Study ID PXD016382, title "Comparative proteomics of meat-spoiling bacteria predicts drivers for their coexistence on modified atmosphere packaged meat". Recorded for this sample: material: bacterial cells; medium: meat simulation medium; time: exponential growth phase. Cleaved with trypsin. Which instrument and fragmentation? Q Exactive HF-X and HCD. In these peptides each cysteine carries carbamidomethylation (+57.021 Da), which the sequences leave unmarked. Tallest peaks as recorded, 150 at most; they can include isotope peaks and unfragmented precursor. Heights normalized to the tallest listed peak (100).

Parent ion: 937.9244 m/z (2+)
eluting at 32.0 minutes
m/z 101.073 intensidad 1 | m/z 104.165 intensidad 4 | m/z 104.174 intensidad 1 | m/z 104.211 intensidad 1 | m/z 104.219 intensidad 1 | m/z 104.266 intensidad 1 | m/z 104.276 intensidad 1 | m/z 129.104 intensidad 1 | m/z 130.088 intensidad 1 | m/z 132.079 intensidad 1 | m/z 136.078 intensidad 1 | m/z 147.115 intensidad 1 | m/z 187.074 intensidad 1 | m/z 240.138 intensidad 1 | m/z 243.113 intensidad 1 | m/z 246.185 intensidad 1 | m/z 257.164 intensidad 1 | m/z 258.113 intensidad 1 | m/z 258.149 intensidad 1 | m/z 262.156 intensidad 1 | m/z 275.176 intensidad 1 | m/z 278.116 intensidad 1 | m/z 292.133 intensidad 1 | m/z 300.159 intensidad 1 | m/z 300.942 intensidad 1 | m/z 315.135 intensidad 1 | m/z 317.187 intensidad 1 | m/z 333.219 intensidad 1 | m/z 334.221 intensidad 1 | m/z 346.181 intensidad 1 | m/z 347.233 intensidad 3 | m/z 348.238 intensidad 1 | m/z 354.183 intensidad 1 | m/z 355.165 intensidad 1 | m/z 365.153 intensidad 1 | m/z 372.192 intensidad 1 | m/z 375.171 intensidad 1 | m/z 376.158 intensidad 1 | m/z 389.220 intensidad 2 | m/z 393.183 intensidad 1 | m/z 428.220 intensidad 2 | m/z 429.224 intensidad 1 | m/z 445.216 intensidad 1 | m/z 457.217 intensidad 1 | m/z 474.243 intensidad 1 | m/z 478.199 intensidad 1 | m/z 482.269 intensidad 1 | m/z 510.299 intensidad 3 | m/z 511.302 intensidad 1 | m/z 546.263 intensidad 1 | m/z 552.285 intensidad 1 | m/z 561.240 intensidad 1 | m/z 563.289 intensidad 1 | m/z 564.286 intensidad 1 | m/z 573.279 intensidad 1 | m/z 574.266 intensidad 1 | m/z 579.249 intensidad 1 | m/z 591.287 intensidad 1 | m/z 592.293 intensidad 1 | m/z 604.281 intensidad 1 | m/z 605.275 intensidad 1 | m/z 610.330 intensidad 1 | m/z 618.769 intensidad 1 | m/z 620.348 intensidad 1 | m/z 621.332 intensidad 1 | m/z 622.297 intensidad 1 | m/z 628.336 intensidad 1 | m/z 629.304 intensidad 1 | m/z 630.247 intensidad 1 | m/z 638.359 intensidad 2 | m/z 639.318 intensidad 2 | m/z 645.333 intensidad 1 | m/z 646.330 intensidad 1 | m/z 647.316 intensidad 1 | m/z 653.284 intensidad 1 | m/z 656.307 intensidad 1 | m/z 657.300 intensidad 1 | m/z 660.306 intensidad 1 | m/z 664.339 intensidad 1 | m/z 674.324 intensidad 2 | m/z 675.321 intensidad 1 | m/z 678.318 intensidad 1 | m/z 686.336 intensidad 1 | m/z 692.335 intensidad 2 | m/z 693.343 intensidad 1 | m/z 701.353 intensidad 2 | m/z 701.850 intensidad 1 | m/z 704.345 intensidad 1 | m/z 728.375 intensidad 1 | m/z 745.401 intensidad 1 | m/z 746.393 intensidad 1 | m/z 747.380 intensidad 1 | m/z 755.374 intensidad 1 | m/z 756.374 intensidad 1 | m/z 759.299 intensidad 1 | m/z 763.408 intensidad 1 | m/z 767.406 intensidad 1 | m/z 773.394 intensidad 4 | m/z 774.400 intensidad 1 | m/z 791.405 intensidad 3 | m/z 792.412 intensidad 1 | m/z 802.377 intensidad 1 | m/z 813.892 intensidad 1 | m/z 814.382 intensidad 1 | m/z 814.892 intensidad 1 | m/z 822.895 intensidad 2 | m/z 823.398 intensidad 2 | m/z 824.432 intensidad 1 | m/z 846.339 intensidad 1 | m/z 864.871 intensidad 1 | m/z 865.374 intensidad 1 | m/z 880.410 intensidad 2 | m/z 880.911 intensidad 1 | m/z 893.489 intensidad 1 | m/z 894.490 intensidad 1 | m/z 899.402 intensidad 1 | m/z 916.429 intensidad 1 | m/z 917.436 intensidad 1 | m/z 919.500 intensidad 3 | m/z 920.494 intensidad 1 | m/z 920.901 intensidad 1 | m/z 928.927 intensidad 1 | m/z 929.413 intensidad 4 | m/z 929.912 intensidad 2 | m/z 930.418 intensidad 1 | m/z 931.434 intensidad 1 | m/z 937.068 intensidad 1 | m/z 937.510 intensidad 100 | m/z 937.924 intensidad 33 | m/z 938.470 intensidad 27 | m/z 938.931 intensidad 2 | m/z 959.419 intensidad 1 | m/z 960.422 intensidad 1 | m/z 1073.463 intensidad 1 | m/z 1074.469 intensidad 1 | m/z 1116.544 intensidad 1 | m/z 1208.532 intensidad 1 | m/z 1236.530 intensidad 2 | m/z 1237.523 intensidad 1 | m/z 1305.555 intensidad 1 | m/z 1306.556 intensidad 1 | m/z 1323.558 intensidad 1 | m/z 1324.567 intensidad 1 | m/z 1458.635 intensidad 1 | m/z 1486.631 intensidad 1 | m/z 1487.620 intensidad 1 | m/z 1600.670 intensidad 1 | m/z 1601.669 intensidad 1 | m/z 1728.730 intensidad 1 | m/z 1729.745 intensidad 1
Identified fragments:
147.115,y1 +K
275.176,y2 +Q
389.220,y3 +N
552.285,y4 +Y
639.318,y5 +S
802.377,y6 +Y
916.429,y7 +N
1116.544,y9 +SI
701.353,y11²⁺ +RE
822.895,y13²⁺ +QD
880.410,y14²⁺ +D
759.299,b6
846.339,b7 +S
959.419,b8 +I
1073.463,b9 +N
1236.530,b10 +Y
618.769,b10²⁺
1323.558,b11 +S
1486.631,b12 +Y
1600.670,b13 +N
1728.730,b14 +Q
864.871,b14²⁺
129.104,y1-H2O
130.088,y1-NH3
257.164,y2-H2O
258.149,y2-NH3
372.192,y3-NH3
622.297,y5-NH3
899.402,y7-NH3
813.892,y13-H2O²⁺
814.382,y13-NH3²⁺
1305.555,b11-H2O
653.284,b11-H2O²⁺
1208.532,a10
1458.635,a12
928.927,precursor-H2O²⁺
929.413,precursor-NH3²⁺
937.924,precursor²⁺
365.153,int(NYS)
101.073,Q immonium
136.078,Y immonium
701.850,y11²⁺ iso1
823.398,y13²⁺ iso1
865.374,b14²⁺ iso1
880.911,y14²⁺ iso1
917.436,y7 iso1
929.912,precursor-NH3²⁺ iso1
930.418,precursor-NH3²⁺ iso2
960.422,b8 iso1
1074.469,b9 iso1
1237.523,b10 iso1
1306.556,b11-H2O iso1
1324.567,b11 iso1
1601.669,b13 iso1
1729.745,b14 iso1
Best hit: DDQDRESINYSYNQK
Probability: 0.99
Also possible: n/a
Modified residues: none; Calculated mass: 1873.8078 Da; Error: +14.1 ppm; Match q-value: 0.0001